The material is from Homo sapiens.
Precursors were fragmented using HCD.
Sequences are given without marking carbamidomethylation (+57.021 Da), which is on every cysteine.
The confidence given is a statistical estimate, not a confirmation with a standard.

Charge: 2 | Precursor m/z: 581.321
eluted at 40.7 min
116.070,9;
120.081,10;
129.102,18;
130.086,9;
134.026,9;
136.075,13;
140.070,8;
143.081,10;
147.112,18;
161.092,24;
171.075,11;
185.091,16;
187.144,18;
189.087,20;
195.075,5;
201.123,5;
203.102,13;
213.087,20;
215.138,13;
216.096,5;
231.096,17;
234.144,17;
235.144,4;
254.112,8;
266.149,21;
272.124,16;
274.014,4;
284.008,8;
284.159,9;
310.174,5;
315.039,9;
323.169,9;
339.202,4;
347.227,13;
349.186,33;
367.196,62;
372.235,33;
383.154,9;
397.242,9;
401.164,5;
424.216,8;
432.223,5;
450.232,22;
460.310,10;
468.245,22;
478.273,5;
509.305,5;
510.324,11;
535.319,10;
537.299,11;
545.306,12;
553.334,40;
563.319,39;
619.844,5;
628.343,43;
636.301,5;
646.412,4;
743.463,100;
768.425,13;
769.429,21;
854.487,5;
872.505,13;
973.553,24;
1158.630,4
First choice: TSTEPSVILSK
Est. probability: 99%
Cleavages seen: 8 of 10 | Protein: Protein LYRIC (MTDH, Q86UE4) | Position in protein: 516-526 | Species: Homo sapiens | Observed mass: 1160.627 Da | Stretches of unproven order: T1-S2, S6-V7
Fragment matches:
- 129.102: y1-H2O+
- 130.086: y1-NH3+
- 147.112: y1+
- 161.092: a2+
- 171.075: b2-H2O+
- 189.087: b2+
- 234.144: y2+
- 266.149: internal-PSV-H2O
- 272.124: b3-H2O+
- 284.159: internal-PSV
- 347.227: y3+
- 372.235: y7++
- 397.242: internal-PSVI
- 401.164: b4-H2O+
- 460.310: y4+
- 478.273: y9-H2O++
- 510.324: internal-PSVIL
- 646.412: y6+
- 743.463: y7+
- 854.487: y8-H2O+
- 872.505: y8+
- 973.553: y9+